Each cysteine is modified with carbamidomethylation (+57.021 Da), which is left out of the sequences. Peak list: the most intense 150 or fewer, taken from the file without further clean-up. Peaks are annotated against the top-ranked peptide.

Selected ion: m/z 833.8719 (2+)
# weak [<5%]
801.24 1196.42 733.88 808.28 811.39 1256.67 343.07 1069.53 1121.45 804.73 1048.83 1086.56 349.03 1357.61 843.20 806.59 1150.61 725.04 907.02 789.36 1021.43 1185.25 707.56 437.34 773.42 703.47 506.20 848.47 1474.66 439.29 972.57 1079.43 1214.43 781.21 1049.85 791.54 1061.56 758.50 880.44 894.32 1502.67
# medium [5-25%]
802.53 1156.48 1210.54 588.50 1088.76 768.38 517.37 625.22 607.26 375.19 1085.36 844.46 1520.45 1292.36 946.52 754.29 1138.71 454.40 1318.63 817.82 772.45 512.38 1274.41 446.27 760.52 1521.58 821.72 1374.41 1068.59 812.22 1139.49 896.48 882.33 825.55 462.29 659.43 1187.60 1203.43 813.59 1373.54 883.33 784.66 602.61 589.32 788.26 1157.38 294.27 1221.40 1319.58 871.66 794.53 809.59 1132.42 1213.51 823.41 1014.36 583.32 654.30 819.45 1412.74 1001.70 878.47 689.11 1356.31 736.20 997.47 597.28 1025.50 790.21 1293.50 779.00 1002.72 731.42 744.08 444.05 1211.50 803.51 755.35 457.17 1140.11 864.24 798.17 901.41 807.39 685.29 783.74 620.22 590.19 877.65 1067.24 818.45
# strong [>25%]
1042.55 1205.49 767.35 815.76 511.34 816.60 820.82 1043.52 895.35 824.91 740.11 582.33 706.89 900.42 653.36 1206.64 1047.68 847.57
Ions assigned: 294.27 y2 | 511.34 y4 | 582.33 y5 | 653.36 y6 | 767.35 y7 | 895.35 y8 | 1042.55 y9 | 1205.49 y10 | 1318.63 y11 | 740.11 y12++ | 462.29 b4 | 625.22 b5 | 772.45 b6 | 900.42 b7 | 1014.36 b8 | 1085.36 b9 | 1156.48 b10 | 1213.51 b11 | 1373.54 b12 | 878.47 y8-NH3 | 1025.50 y9-NH3 | 1187.60 y10-H2O | 607.26 b5-H2O | 754.29 b6-H2O | 882.33 b7-H2O | 997.47 b8-NH3 | 1502.67 b13-H2O | 597.28 a5 | 824.91 p-H2O++ | 512.38 y4 isotope | 583.32 y5 isotope | 654.30 y6 isotope | 768.38 y7 isotope | 773.42 b6 isotope | 896.48 y8 isotope | 901.41 b7 isotope | 1043.52 y9 isotope | 1086.56 b9 isotope | 1157.38 b10 isotope | 1206.64 y10 isotope | 1214.43 b11 isotope | 1319.58 y11 isotope
Sequence: TSCLYFQNAAGCFK
Est. probability: 99%
Close rivals: n/a
Error: +0.8 ppm | Explained intensity: 45% | Cleavages seen: 11 of 13 | From protein: pH-response regulator protein palA/RIM20 (RIM20, Q12033) | Residues: 134-147 | Protein's organism: Saccharomyces cerevisiae | Order taken from the database: T1-S2, F13-K14

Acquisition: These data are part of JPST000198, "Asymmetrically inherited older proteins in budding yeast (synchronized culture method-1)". Sample origin: Saccharomyces cerevisiae. Sample conditions: material: daughter cells; treatment: alpha-factor synchronization; time: one cell cycle after G1 release; fraction: fraction 21. Digestion was done with trypsin. Note that the instrument was LTQ Orbitrap. Fragment m/z values are accurate only to about 0.5.